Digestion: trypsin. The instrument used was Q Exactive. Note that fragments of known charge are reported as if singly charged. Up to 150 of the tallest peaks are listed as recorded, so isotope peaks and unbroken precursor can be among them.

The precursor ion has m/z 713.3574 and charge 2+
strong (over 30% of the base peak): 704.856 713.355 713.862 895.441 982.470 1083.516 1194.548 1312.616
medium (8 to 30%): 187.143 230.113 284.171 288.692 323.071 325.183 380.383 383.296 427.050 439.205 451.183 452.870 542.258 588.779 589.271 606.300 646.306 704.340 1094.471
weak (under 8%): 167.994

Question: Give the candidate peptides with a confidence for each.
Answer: {"LTQTSGQSTHTHK": 0.99}

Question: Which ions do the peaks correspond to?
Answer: y(2) at 284.171, y(8) at 895.441, y(9) at 982.470, y(10) at 1083.516, y(10)^2 at 542.258, y(11)^2 at 606.300, y(12) at 1312.616, y(11)-17 at 1194.548, b(3)-18 at 325.183, a(2) at 187.143, precursor-18^2 at 704.340, precursor-17^2 at 704.856, precursor^2 at 713.355, int TQ at 230.113, precursor^2 M+1 at 713.862

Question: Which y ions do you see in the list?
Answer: y2, y8, y9, y10, y11 and y12.

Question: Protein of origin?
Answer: Proliferation marker protein Ki-67 (MKI67, P46013), residues 2622 to 2634.

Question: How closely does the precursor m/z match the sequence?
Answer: Theoretical m/z = 713.3577, thus error = -0.4 ppm.

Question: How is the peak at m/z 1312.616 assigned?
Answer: mz=1312.616; ion=y(12); description=the last 12 residues (TQTSGQSTHTHK), charge 1+